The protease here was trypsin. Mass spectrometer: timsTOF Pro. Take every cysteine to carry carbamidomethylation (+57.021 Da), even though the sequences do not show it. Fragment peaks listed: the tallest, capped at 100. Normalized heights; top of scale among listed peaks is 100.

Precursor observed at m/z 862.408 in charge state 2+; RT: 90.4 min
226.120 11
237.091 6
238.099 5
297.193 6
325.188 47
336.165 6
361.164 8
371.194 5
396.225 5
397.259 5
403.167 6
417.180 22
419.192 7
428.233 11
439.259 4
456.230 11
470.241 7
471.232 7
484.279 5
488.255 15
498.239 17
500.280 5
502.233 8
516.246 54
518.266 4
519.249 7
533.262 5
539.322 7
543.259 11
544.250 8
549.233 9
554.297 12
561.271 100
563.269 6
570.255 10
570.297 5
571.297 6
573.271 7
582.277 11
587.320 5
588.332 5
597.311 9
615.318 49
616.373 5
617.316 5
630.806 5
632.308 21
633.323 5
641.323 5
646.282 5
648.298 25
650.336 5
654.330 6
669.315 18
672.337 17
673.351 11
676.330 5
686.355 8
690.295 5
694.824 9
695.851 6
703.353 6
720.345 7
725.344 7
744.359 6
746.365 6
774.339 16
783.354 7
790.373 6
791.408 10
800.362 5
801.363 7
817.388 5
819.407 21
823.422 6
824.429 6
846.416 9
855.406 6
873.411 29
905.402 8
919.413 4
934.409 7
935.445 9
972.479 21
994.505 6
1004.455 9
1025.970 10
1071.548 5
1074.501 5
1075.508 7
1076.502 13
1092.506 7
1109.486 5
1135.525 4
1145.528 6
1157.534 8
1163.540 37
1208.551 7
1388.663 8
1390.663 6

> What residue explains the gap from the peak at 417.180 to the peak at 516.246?
The gap comes to 99.066. The residue that fits is valine (V), residue mass 99.068.

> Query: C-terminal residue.
Serine, S.

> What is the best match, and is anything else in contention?
#1 GMLDVVGFDSAAPQVMS [0.99]

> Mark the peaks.
226.120  PQ internal
237.091  y(2)
325.188  PQV internal
371.194  DVVG internal
396.225  APQV internal
417.180  b(4)
419.192  VGFD internal
456.230  PQVM internal
488.255  a(5)
498.239  b(5)-H2O
516.246  b(5)
543.259  y(5)-H2O
544.250  y(5)-NH3
561.271  y(5)
587.320  a(6)
597.311  b(6)-H2O
615.318  b(6)
632.308  y(6)
654.330  b(7)-H2O
672.337  b(7)
703.353  y(7)
790.373  y(8)
791.408  a(8)
819.407  b(8)
905.402  y(9)
1074.501  b(11)-H2O
1092.506  b(11)
1109.486  y(11)
1145.528  b(12)-H2O
1163.540  b(12)
1208.551  y(12)
1388.663  b(14)

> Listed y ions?
y2, y5, y6, y7, y8, y9, y11 and y12.

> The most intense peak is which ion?
The peak at m/z 561.271 is assigned to y(5), which represents the last 5 residues (PQVMS), charge 1+.